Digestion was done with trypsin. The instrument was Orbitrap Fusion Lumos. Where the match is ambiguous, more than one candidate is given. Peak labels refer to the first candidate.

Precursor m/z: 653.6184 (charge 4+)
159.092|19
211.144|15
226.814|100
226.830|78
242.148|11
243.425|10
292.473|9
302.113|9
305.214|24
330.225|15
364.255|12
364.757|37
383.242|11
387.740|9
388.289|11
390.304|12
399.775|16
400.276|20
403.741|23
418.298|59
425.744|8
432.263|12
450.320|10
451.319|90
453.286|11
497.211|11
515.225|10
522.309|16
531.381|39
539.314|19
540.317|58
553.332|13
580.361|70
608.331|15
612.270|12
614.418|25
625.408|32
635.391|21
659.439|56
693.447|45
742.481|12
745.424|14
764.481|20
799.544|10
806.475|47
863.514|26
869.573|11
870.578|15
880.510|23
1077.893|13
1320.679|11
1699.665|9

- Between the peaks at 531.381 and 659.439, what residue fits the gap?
  Subtraction gives 128.058, which matches the residue mass of glutamine (Q) (128.059).

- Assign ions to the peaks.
  451.319 -> y1 +K[TMTpro]; 580.361 -> y2 +E; 693.447 -> y3 +I; 764.481 -> y4 +A; 418.298 -> b1 +[TMTpro]-L; 531.381 -> b2 +L; 659.439 -> b3 +Q; 806.475 -> b4 +M[Oxidation]; 742.481 -> b4-CH4SO; 390.304 -> a1; 515.225 -> internal PGSWS; 159.092 -> Imm-W; 305.214 -> intact tag

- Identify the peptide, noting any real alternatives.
  [TMTpro]-LLQM[Oxidation]PGSWSPLVSMAIEK[TMTpro]
Conf.: 0.99

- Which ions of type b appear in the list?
  b1, b2, b3 and b4.